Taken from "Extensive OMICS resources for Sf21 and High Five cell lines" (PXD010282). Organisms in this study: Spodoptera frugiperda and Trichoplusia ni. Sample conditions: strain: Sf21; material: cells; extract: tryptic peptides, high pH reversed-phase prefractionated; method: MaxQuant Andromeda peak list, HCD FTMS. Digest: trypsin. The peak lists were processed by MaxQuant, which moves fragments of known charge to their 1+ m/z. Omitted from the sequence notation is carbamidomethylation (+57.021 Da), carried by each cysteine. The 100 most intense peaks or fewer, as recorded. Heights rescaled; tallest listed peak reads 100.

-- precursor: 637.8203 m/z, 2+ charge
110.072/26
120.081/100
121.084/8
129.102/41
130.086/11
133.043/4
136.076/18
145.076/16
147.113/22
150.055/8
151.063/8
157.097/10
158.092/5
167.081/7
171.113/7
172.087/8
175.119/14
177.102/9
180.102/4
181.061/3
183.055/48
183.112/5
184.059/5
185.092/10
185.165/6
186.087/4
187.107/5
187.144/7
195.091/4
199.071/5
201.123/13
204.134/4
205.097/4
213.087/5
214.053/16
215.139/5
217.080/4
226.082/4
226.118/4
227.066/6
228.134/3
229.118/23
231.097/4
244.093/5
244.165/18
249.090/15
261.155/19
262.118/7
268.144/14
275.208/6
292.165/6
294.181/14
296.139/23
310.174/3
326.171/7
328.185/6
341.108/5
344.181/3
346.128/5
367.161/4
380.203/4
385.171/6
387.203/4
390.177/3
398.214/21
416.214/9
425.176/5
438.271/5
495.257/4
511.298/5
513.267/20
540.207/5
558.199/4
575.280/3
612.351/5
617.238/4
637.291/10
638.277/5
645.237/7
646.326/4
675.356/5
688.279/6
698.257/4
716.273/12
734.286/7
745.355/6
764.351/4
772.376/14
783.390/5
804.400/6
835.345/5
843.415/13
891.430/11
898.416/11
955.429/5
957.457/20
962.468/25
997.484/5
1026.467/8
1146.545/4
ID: LGFNACTLHGGK [0.99]
Modifications: only the fixed ones
Chemical formula: C55H87N17O16S
Precursor error: +1.8 ppm
Bond coverage: 10 of 11
Identified fragments:
| m/z | ion |
|---|---|
| 110.072 | imm. H |
| 120.081 | imm. F |
| 121.084 | imm. F 13C |
| 129.102 | y1-18 |
| 130.086 | y1-17 |
| 133.043 | imm. C(cam) |
| 147.113 | y1 |
| 171.113 | b2 |
| 187.107 | y2-17 |
| 204.134 | y2 |
| 261.155 | y3 |
| 380.203 | y4-18 |
| 390.177 | int(GFNA) |
| 398.214 | y4 |
| 511.298 | y5 |
| 612.351 | y6 |
| 772.376 | y7 |
| 843.415 | y8 |
| 957.457 | y9 |